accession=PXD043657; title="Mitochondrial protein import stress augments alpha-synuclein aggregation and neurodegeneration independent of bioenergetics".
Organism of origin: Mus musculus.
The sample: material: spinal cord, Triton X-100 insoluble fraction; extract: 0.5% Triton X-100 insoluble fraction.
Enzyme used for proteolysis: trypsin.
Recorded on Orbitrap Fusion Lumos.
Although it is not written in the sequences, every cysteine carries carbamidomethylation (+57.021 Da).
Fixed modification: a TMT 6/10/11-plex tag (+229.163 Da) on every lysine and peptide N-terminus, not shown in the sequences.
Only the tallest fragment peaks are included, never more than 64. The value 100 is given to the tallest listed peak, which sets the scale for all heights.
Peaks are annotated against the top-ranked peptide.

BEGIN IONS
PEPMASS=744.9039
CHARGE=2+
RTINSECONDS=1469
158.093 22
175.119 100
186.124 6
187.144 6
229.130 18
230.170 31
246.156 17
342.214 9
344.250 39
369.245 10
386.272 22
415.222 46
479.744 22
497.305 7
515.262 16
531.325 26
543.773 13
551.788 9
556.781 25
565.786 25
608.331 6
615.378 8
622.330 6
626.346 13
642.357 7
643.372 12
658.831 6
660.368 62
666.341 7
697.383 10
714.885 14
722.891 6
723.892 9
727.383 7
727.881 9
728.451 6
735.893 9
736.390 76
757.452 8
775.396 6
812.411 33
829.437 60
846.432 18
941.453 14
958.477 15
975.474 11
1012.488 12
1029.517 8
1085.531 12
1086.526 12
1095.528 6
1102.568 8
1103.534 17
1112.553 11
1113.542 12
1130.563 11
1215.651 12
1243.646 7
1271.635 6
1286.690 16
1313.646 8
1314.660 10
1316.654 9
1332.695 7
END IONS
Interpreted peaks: 158.093: y1-NH3; 175.119: y1; 229.130: y2-NH3; 230.170: cleaved tag; 246.156: y2; 342.214: y3-NH3; 386.272: b1; 415.222: b5²⁺; 479.744: b6²⁺; 497.305: b2-NH3; 515.262: b7²⁺; 531.325: y5; 556.781: b8-H2O²⁺; 565.786: b8²⁺; 615.378: a3; 622.330: b9²⁺; 626.346: b3-NH3; 642.357: y6-H2O; 643.372: b3; 660.368: y6; 697.383: b4-NH3; 735.893: prec-H2O²⁺; 736.390: prec-NH3²⁺; 775.396: y7; 812.411: b5-NH3; 829.437: b5; 846.432: y8; 941.453: b6-NH3; 958.477: b6; 975.474: y9; 1012.488: b7-NH3; 1029.517: b7; 1085.531: y10-H2O; 1086.526: y10-H2O+i; 1102.568: a8; 1103.534: y10; 1112.553: b8-H2O; 1113.542: b8-NH3; 1130.563: b8; 1215.651: a9; 1243.646: b9
Likeliest peptide: RQEADEATLAR (confidence 0.99)
Matched intensity: 80%
Cleavages seen: 10 of 10
Protein match: Glial fibrillary acidic protein (Gfap, P03995)
Protein positions: 170-180
Taxon: Mus musculus
Neutral mass: 1487.793 Da
Termini: one end was not made by the enzyme
Residues whose order the peaks leave open: none